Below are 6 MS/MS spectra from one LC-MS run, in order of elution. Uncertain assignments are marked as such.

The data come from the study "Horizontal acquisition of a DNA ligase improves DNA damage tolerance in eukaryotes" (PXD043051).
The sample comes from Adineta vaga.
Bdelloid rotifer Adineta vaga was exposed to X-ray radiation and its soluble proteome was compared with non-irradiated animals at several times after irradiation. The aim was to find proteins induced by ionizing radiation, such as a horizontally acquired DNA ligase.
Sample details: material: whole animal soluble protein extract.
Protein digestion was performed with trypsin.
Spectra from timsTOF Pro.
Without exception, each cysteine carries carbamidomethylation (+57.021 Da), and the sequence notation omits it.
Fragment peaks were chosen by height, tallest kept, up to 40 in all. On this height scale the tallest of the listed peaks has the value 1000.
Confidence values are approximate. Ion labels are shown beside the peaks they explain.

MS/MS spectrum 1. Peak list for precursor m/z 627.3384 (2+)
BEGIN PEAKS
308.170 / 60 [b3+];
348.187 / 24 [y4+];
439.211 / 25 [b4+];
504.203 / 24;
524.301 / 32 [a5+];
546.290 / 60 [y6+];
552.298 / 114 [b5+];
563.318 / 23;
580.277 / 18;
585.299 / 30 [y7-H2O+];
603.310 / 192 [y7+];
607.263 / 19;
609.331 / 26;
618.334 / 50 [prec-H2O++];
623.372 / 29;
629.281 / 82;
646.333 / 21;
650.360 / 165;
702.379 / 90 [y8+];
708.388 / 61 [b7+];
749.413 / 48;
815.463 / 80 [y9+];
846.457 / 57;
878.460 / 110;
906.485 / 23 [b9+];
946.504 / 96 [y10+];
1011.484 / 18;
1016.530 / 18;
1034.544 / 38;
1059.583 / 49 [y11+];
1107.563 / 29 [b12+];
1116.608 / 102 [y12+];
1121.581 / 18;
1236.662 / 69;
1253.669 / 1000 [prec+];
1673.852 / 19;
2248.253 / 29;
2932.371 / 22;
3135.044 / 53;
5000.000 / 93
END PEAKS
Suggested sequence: HGLMLVGPTGSGK 99%
Modifications: none
Formula: C54H92N16O16S
Theoretical neutral mass: 1252.6598 Da

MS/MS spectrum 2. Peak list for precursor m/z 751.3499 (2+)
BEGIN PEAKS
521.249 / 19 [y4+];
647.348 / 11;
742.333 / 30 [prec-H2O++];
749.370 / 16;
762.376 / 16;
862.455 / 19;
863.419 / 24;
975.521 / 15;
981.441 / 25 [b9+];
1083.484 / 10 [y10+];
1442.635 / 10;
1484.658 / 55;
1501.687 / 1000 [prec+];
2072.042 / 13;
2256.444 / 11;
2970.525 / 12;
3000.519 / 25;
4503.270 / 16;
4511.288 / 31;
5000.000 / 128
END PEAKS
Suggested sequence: RFDVGSGFDMSQR 60%

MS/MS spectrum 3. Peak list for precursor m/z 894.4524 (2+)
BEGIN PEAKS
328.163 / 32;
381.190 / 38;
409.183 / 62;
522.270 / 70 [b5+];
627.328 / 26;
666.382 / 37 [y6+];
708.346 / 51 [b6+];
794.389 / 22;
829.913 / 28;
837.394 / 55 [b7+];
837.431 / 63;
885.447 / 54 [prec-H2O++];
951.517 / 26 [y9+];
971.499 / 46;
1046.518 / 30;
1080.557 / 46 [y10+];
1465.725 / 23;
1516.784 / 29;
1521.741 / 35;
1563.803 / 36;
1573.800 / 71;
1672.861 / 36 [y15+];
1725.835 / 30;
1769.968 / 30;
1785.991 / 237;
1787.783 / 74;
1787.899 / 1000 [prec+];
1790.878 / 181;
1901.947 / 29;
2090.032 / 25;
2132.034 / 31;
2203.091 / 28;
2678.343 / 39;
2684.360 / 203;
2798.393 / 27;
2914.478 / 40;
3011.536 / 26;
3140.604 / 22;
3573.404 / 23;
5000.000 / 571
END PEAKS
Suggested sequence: DIGHVWELGDGTFLTK 90%
Modifications: none
Formula: C82H122N20O25
Theoretical neutral mass: 1786.8890 Da

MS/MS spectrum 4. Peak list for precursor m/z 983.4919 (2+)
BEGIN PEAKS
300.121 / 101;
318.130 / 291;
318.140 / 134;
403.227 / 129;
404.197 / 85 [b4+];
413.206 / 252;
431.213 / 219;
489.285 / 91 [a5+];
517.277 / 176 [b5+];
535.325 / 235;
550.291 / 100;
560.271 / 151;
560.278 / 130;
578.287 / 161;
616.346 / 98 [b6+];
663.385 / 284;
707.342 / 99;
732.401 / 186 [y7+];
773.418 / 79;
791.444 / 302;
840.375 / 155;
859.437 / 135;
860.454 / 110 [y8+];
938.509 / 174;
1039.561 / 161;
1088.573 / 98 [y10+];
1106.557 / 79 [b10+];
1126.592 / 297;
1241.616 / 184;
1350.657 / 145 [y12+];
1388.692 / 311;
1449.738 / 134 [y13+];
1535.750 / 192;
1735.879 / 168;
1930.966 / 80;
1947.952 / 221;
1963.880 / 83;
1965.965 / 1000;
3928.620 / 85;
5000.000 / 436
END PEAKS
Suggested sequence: GQAFIVFDDIQNATSALR 90%
Modifications: none
Formula: C87H136N24O28
Theoretical neutral mass: 1964.9956 Da

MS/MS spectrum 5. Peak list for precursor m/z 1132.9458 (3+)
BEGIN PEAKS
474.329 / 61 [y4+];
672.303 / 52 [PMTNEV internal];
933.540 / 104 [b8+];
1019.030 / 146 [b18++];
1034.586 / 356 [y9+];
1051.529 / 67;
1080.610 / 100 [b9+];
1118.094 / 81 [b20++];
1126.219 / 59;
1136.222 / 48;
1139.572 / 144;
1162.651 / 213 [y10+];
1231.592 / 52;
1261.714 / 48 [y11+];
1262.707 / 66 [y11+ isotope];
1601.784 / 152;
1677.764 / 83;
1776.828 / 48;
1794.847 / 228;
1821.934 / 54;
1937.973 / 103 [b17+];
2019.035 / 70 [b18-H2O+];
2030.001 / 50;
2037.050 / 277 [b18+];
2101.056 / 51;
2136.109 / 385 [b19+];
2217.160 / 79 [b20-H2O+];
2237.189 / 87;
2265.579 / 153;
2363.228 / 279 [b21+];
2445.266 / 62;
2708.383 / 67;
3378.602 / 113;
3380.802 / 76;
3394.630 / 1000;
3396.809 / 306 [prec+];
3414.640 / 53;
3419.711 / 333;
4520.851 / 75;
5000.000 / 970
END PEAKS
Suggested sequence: KLIQTYSVFPMTNEVADVVVQPYNSVLTLK 90%
Modifications: none
Formula: C156H250N36O46S
Theoretical neutral mass: 3395.8051 Da

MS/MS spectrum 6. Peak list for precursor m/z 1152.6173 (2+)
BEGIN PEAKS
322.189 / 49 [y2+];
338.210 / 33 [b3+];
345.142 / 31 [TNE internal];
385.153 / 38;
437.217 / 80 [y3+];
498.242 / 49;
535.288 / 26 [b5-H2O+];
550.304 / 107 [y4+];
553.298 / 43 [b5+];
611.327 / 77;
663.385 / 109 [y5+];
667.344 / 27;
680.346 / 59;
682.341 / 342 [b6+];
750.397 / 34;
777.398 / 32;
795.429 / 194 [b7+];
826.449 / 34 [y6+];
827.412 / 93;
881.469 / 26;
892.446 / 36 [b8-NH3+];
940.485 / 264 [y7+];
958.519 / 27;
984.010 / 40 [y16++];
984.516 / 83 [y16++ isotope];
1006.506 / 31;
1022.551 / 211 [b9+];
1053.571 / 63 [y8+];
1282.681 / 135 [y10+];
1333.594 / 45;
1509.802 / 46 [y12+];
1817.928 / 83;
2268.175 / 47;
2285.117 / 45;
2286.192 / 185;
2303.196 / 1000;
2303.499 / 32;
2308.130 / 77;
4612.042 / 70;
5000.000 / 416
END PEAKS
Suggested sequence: [Gln->pyro-Glu]-QLLTNELNIQTINYILDFR 99%
Modifications: cyclisation to pyroglutamate on the N-terminus
Formula: C105H166N26O32
Theoretical neutral mass: 2303.2161 Da
Protein: PHD-type domain-containing protein (XAT740_LOCUS17707, A0A814N4J9)